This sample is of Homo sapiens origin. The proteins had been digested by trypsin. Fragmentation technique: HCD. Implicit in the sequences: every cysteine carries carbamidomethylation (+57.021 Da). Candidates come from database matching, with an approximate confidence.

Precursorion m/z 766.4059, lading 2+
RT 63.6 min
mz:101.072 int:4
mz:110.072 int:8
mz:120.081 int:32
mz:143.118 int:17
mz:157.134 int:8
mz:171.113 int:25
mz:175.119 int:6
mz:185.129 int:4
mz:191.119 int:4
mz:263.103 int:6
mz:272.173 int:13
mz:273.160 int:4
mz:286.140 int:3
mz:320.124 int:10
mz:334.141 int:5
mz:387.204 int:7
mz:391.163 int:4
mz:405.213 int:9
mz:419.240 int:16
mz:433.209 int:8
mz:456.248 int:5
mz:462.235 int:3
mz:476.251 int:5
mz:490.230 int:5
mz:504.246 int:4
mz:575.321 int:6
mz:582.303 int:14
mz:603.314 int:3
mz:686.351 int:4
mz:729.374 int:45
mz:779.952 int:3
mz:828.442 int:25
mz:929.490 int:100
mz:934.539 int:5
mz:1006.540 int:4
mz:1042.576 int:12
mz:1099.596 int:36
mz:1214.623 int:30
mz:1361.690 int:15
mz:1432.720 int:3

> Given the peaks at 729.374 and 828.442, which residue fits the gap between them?
The residue matching the gap of 99.068 is valine (V), residue mass 99.068.

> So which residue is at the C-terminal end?
R (arginine).

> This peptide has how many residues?
A total of 13 residues.

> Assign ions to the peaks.
120.081 → imm(F)
143.118 → a2
171.113 → b2
175.119 → y1
263.103 → FD internal
272.173 → y2
286.140 → DGI internal
320.124 → FDG internal
334.141 → AFD internal
391.163 → AFDG internal
405.213 → a4
419.240 → y3
433.209 → b4
456.248 → y7-H2O²⁺
462.235 → a5
490.230 → b5
575.321 → a6
582.303 → y4
603.314 → b6
686.351 → b7-H2O
729.374 → y5
828.442 → y6
929.490 → y7
1042.576 → y8
1099.596 → y9
1214.623 → y10
1361.690 → y11
1432.720 → y12

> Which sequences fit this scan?
  VAFDGITVFYFPR (confidence 99%)

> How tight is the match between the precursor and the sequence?
Against the calculated m/z of 766.4008, the error is +6.6 ppm.

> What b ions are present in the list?
b2, b4, b5 and b6.